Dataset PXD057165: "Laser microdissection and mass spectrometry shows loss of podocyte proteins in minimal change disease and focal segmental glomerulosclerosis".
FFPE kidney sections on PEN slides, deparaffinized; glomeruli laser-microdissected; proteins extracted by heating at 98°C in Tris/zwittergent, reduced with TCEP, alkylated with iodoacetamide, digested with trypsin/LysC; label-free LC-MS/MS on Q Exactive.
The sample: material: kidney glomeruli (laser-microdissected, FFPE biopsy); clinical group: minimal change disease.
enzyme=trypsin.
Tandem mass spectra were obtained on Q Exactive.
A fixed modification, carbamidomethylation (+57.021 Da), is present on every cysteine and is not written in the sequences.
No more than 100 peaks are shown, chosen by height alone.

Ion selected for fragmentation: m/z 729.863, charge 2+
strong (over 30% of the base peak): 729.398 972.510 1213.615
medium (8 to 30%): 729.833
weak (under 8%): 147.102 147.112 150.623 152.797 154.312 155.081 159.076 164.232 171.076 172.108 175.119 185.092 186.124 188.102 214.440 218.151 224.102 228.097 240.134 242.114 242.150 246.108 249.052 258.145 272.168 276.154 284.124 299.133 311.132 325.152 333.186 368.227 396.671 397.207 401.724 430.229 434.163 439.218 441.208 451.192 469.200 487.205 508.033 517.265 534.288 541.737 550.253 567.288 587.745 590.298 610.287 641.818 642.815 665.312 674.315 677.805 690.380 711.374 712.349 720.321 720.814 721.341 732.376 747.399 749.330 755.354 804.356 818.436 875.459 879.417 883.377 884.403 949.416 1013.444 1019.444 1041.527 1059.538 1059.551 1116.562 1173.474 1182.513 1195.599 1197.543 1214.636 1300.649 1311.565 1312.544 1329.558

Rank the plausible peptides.
TGSPGSPGAGGVQSTAK
Estimated confidence: confident, 99%

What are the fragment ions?
147.112 is y1 | 218.151 is y2 | 534.288 is y5 | 690.380 is y7 | 747.399 is y8 | 818.436 is y9 | 875.459 is y10 | 972.510 is y11 | 1059.538 is y12 | 1116.562 is y13 | 1213.615 is y14 | 1300.649 is y15 | 159.076 is b2 | 246.108 is b3 | 517.265 is y5-NH3 | 1041.527 is y12-H2O | 1195.599 is y14-H2O | 641.818 is y15-H2O++ | 228.097 is b3-H2O | 325.152 is b4-H2O | 469.200 is b6-H2O | 155.081 is internal-PG | 185.092 is internal-SP | 224.102 is internal-GSP-H2O | 242.114 is internal-GSP | 299.133 is internal-GSPG